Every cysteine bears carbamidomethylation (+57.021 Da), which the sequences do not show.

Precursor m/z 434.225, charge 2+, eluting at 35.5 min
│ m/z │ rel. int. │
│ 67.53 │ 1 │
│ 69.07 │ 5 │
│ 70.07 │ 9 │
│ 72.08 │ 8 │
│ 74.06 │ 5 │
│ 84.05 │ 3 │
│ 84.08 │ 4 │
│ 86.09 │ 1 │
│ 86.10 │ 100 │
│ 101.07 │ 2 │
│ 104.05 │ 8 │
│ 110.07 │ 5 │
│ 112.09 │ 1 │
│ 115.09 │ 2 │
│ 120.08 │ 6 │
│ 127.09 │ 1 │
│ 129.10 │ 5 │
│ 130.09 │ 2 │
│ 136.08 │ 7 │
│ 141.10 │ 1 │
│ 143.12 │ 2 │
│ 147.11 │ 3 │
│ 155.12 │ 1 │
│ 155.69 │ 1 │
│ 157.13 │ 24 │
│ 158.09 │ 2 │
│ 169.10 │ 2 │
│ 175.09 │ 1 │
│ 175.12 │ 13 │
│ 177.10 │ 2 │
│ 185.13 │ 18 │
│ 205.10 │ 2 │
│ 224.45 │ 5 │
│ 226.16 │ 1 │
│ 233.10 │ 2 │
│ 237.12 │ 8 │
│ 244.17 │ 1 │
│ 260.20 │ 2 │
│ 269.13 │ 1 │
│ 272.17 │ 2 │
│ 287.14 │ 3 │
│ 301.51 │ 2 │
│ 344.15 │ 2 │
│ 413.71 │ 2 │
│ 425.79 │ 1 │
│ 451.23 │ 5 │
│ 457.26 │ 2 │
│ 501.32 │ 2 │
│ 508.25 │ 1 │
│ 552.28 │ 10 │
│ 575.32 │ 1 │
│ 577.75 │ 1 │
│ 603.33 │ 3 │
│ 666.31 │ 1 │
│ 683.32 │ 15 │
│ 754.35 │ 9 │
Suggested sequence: IAMTFER
Conf.: high, 99%
Mods: none
Intensity explained: 68%
Bond coverage: 5 of 6
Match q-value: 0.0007
Peak assignments: 175.12 [y1], 451.23 [y3], 552.28 [y4], 683.32 [y5], 754.35 [y6], 185.13 [b2], 158.09 [y1-NH3], 287.14 [y2-NH3], 157.13 [a2], 205.10 [int. MT-CO], 233.10 [int. MT], 74.06 [imm(T)], 84.05 [imm(E-H2O)], 86.10 [imm(L/I)], 104.05 [imm(M)], 112.09 [imm(R-NH3)], 120.08 [imm(F)]

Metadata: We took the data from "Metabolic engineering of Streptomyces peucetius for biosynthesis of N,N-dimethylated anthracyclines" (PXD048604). The origin of the sample is Streptomyces peucetius subsp. caesius. Peptides were produced with trypsin as the protease. The fragmentation method was HCD, and the measurements were made on Q Exactive HF.